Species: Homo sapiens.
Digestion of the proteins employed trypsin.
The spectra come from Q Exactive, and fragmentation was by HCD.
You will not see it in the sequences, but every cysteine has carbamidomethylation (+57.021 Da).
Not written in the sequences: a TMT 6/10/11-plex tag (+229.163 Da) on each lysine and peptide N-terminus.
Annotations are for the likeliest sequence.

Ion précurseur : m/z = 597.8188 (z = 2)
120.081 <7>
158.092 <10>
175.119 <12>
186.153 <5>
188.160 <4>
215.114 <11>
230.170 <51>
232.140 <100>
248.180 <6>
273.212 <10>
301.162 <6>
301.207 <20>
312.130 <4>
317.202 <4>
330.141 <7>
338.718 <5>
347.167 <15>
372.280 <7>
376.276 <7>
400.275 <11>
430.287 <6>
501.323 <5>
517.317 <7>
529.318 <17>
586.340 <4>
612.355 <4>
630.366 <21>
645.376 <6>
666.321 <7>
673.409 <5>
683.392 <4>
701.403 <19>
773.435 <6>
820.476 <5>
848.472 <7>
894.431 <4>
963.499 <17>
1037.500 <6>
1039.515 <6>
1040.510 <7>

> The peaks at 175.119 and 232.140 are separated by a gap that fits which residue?
The spacing of 57.021 matches glycine (G), whose residue mass is 57.021.

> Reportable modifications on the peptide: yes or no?
Yes: deamidation on N7.

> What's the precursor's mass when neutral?
It comes to 1193.623 Da, via (m/z − 1.00728) × 2.

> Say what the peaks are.
ion	m/z
y1	175.119
y2	232.140
y3	347.167
y6	666.321
y8	894.431
b1	301.207
b2	400.275
b3	529.318
b4	630.366
b5	701.403
b6	848.472
b7	963.499
y1-NH3	158.092
y2-NH3	215.114
y3-NH3	330.141
b4-H2O	612.355
b5-H2O	683.392
a1	273.212
a2	372.280
a3	501.323
a5	673.409
a6	820.476
imm(F)	120.081
intact tag	230.170

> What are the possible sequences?
1. AVETAFN(deam)GR - 99%

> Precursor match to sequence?
Calculated m/z 597.8194 implies an error of -1.1 ppm.

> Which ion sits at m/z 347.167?
Peak m/z 347.167 -> y3: the last 3 residues (NGR), charge 1+.

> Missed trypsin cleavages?
None were missed.

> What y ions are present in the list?
y1, y2, y3, y6 and y8.